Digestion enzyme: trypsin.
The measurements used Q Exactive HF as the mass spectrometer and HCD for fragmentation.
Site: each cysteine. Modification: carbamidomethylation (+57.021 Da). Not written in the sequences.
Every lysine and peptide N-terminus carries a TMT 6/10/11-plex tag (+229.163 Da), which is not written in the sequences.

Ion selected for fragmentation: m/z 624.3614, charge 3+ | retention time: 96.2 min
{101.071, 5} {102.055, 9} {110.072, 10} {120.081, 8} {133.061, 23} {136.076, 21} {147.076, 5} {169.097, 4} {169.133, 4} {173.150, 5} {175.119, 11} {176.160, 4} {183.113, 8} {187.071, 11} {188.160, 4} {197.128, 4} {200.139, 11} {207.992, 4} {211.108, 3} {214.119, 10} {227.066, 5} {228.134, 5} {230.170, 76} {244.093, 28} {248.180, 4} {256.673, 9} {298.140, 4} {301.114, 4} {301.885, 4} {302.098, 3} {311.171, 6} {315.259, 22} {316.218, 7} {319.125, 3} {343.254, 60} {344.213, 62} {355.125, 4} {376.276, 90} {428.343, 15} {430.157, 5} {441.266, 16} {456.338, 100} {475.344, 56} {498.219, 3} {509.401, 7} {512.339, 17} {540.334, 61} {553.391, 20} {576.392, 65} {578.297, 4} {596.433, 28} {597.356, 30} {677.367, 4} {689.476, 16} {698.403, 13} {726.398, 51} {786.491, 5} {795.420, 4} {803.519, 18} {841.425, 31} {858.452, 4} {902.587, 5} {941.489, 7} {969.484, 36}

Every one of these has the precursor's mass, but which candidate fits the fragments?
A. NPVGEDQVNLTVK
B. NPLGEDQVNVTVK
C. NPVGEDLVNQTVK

Candidate A. The b and y ion matches total 13 for A, 5 for B and 9 for C.

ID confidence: 99%
Assigned peaks: Q immonium (101.071), E immonium (102.055), internal PV-CO (169.133), internal GE (187.071), internal PV (197.128), internal QV-CO (200.139), internal VN (214.119), internal QV (228.134), whole tag (230.170), internal DQ (244.093), internal GED (302.098), a1 (316.218), b1 (344.213), y1 (376.276), internal GEDQ (430.157), b2 (441.266), y2 (475.344), internal PVGED (498.219), a3 (512.339), b3 (540.334), y3 (576.392), b4 (597.356), y4 (689.476), a5 (698.403), b5 (726.398), y5-NH3 (786.491), y5 (803.519), b6 (841.425), y6 (902.587), a7 (941.489), b7 (969.484)